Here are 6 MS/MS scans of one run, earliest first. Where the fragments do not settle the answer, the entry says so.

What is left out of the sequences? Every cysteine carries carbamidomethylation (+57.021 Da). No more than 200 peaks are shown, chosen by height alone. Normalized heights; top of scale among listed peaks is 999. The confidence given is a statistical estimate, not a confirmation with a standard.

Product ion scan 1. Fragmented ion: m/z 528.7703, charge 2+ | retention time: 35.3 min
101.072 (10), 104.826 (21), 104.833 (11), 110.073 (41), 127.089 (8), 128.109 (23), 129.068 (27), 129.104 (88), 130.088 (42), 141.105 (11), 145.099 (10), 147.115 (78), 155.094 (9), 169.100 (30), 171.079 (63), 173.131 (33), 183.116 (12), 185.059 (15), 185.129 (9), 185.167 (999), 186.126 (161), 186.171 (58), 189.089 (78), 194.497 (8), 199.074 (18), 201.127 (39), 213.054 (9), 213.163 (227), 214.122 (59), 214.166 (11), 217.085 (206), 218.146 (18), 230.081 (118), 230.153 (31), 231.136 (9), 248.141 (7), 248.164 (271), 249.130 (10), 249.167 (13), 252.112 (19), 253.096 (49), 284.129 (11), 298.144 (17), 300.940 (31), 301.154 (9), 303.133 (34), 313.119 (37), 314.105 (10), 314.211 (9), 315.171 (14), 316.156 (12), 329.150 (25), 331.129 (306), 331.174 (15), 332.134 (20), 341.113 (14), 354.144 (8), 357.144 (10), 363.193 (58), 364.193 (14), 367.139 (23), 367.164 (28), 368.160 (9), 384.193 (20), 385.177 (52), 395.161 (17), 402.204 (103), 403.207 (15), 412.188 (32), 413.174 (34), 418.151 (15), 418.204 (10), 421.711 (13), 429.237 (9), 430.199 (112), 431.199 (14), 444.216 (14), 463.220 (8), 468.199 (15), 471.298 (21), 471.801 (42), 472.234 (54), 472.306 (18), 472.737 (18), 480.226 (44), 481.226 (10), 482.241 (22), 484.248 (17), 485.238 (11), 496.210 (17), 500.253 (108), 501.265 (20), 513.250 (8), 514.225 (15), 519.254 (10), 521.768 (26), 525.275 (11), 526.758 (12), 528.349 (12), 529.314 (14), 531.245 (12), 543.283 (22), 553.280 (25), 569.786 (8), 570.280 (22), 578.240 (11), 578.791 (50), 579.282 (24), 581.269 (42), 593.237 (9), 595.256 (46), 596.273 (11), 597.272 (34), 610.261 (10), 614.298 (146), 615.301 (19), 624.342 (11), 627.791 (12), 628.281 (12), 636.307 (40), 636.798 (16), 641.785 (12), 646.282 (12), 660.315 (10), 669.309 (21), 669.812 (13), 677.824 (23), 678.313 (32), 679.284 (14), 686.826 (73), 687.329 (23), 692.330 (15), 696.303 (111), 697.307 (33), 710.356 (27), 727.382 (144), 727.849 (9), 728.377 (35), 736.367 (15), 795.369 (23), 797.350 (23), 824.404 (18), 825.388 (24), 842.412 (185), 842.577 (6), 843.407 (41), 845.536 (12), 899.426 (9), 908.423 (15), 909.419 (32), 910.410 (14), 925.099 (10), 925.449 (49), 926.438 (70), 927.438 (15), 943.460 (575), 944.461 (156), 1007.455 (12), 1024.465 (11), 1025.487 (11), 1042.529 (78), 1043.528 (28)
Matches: unidentified

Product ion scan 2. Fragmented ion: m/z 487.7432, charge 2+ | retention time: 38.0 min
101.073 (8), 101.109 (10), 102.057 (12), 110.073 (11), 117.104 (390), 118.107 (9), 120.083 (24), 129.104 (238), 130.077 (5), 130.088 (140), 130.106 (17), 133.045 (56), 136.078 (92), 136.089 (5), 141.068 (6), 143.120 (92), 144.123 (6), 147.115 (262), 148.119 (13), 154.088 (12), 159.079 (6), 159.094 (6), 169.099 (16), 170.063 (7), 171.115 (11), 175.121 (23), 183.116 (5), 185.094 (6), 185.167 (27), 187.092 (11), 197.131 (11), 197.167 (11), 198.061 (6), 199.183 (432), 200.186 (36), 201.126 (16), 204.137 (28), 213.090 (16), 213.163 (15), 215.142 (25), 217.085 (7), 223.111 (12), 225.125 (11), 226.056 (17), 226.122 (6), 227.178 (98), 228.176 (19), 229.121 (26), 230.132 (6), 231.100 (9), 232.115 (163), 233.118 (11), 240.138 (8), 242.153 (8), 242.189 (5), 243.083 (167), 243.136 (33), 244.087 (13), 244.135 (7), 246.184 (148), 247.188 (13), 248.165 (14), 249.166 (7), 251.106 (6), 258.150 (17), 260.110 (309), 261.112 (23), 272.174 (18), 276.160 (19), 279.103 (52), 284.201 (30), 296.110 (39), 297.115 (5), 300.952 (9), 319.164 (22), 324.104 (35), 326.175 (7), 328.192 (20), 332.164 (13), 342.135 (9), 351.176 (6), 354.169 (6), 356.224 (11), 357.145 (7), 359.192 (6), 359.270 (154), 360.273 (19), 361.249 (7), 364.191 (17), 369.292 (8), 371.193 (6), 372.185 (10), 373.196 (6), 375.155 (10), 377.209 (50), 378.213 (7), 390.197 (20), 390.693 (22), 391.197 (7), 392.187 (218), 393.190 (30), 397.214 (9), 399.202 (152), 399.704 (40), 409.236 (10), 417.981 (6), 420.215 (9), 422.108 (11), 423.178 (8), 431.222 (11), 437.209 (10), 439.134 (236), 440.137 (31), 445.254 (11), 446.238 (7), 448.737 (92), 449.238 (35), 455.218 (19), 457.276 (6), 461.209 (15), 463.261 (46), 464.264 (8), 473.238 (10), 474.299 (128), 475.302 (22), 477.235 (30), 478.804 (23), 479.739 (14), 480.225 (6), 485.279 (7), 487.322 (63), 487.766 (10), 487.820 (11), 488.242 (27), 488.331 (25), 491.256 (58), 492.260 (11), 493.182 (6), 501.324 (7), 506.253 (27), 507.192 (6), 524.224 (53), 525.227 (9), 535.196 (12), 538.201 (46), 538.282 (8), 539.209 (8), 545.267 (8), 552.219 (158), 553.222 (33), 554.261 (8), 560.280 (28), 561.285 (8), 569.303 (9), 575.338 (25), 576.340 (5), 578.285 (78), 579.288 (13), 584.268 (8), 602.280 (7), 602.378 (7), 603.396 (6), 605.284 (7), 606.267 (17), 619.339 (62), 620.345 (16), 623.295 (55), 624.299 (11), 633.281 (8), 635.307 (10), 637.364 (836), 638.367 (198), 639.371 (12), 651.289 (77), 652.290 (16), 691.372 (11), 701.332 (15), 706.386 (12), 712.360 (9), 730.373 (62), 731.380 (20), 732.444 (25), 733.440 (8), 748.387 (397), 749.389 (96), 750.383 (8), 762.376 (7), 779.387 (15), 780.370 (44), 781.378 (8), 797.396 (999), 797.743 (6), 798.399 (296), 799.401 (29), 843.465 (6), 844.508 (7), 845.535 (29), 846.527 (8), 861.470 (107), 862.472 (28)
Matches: no peptide assigned

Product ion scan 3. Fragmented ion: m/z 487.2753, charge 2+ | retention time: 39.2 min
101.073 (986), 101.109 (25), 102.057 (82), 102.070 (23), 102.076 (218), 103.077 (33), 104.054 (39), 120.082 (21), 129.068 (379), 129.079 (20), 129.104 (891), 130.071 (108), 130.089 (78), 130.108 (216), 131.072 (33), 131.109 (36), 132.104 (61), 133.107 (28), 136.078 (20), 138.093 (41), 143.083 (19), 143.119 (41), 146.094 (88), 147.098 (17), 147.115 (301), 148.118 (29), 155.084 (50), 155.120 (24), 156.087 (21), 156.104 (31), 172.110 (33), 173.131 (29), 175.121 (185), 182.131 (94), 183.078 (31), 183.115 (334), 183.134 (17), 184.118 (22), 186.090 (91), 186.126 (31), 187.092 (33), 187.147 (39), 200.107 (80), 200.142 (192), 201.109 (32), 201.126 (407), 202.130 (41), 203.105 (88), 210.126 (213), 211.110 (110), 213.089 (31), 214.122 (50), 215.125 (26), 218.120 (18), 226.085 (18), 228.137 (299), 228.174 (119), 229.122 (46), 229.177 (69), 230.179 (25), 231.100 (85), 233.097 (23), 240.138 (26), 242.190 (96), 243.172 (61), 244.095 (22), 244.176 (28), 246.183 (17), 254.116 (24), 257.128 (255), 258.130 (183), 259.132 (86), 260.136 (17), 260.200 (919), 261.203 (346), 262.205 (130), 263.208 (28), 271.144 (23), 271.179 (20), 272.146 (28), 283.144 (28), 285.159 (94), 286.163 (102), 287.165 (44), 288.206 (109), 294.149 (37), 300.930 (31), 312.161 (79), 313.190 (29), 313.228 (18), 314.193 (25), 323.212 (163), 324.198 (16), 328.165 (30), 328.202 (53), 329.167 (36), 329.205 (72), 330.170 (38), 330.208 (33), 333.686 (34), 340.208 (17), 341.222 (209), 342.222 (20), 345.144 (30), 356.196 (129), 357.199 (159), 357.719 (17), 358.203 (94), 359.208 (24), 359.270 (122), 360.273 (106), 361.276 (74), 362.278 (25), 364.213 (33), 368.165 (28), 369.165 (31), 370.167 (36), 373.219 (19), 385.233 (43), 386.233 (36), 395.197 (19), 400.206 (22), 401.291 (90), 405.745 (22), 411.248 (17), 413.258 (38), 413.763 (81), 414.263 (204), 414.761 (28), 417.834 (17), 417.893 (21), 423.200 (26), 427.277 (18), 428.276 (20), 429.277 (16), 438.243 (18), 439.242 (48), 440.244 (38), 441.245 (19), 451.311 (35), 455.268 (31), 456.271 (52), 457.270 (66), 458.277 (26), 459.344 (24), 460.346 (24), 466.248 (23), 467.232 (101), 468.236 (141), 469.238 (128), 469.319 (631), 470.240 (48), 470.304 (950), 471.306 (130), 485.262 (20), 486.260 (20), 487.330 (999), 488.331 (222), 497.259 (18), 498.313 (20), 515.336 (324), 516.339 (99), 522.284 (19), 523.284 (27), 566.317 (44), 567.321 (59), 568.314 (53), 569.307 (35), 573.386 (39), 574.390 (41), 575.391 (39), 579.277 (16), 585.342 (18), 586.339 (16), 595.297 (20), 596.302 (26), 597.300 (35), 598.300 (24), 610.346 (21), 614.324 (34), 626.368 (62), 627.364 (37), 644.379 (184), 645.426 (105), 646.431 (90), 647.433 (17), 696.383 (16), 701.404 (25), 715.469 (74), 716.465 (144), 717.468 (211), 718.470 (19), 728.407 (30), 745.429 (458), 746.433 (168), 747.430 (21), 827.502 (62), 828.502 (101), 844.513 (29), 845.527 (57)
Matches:
1. EVTENLLR (95%)
Peak assignments: 175.121 y1, 288.206 y2, 401.291 y3, 515.336 y4, 644.379 y5, 745.429 y6, 373.219 y6²⁺, 229.122 b2, 330.170 b3, 271.179 y2-NH3, 498.313 y4-NH3, 626.368 y5-H2O, 728.407 y6-NH3, 364.213 y6-H2O²⁺, 211.110 b2-H2O, 312.161 b3-H2O, 102.057 a1, 201.126 a2, 202.130 a2 13C, 516.339 y4 13C, 746.433 y6 13C, 747.430 y6 13C2

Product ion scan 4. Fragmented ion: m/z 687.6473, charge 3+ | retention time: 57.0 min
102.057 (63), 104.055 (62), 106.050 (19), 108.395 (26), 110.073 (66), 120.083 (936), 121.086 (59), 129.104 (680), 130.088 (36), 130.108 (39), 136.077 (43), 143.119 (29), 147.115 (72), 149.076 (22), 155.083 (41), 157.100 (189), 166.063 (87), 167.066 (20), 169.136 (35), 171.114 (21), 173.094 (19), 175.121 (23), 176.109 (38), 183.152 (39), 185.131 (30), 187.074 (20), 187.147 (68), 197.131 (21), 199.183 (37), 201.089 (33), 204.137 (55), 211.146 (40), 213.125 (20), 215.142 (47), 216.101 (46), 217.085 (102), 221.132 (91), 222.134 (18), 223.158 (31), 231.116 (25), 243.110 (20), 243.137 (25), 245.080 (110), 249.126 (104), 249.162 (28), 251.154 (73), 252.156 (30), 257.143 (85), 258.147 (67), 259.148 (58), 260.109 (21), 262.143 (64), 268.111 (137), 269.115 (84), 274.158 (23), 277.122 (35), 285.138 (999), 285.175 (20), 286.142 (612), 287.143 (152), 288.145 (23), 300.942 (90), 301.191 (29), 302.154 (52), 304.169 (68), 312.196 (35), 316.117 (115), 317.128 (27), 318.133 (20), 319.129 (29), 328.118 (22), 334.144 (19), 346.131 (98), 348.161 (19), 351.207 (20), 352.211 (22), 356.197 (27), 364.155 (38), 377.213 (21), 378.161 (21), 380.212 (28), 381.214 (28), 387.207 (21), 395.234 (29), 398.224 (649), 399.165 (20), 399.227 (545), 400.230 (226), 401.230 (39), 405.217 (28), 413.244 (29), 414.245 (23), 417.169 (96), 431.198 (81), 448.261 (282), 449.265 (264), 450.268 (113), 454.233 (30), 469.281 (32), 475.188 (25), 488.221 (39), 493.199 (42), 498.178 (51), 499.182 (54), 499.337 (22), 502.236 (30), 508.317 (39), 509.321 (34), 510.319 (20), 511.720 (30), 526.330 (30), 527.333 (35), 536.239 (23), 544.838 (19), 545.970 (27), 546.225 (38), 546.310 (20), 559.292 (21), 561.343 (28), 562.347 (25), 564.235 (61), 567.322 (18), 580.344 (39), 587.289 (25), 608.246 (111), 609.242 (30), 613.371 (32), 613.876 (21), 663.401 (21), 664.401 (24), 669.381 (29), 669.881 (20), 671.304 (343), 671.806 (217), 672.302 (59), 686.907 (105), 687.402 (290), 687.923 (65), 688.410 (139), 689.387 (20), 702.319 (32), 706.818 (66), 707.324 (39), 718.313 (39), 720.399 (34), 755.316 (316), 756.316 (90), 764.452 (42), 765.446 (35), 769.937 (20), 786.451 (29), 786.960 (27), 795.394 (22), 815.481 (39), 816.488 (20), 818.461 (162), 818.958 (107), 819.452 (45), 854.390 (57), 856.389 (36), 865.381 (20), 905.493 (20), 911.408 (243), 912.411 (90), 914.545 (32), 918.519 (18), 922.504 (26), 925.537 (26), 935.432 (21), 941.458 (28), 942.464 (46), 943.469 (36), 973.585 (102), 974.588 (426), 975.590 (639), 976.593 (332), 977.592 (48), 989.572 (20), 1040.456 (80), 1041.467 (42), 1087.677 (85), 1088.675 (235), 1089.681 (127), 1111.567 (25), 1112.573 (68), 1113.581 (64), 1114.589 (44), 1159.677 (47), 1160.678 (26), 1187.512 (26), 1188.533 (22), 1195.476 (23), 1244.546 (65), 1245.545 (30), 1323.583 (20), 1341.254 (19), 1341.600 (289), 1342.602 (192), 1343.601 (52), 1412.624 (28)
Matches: no peptide assigned

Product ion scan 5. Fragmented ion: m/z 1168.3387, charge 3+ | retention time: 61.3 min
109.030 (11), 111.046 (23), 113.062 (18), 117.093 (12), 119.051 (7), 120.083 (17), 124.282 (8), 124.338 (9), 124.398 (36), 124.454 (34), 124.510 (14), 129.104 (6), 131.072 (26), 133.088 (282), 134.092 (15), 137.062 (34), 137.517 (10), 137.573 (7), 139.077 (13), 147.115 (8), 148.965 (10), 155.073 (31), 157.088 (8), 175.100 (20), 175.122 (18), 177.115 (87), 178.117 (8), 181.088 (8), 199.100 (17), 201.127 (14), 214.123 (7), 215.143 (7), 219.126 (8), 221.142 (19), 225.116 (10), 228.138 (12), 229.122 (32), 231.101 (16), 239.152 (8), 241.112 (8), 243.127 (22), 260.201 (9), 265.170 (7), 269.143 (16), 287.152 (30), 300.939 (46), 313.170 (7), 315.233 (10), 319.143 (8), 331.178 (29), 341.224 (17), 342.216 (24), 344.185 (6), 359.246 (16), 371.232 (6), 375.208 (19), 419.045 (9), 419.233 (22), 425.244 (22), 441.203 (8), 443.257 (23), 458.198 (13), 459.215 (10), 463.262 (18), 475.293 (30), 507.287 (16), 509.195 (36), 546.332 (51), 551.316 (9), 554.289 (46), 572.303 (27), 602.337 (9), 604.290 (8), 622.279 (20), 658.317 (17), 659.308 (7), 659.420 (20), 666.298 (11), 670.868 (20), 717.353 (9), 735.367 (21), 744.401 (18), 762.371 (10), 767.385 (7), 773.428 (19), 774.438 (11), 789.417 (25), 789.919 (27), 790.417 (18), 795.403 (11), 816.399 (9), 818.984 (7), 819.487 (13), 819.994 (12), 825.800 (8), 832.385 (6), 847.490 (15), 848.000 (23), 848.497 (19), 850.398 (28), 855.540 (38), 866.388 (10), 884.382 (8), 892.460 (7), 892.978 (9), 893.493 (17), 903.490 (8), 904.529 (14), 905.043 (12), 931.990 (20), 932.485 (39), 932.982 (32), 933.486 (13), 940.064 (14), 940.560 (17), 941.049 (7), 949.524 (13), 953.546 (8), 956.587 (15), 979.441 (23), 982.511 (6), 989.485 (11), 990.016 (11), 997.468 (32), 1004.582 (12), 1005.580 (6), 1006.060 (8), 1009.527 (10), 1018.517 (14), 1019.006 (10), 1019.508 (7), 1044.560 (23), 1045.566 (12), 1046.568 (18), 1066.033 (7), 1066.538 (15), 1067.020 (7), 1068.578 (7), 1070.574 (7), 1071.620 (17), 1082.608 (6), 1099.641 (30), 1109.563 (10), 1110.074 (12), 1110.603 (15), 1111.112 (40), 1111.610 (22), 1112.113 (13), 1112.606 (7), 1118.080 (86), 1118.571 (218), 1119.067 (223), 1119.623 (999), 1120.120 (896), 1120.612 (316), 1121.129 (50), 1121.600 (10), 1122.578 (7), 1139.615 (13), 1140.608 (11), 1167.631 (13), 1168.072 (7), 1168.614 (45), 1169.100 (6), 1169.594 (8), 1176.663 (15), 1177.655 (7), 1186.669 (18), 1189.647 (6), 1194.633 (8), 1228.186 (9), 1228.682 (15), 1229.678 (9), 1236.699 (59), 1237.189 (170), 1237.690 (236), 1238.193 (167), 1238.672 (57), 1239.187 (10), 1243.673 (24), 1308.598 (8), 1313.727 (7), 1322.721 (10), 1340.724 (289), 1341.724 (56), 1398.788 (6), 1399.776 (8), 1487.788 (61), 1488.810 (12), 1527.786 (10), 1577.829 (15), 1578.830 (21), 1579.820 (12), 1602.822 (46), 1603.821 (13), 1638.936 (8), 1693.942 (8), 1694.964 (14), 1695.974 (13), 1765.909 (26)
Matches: none found

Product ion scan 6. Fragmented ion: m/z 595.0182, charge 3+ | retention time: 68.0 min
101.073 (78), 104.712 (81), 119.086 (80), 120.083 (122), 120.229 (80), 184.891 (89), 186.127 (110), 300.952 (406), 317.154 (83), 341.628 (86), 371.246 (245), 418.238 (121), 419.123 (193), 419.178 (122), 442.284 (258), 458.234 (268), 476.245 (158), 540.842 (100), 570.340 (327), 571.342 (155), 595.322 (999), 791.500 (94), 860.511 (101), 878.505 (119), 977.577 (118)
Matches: no peptide assigned

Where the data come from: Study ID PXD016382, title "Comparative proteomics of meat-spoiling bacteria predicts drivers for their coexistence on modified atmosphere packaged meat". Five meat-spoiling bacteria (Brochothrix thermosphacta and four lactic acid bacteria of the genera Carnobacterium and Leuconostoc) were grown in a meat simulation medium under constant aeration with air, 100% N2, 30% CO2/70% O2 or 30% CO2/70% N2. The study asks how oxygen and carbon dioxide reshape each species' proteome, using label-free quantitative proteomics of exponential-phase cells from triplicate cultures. Sample details: material: bacterial cells; medium: meat simulation medium; time: exponential growth phase. Proteolysis: trypsin. Data were collected with HCD fragmentation on Q Exactive HF-X.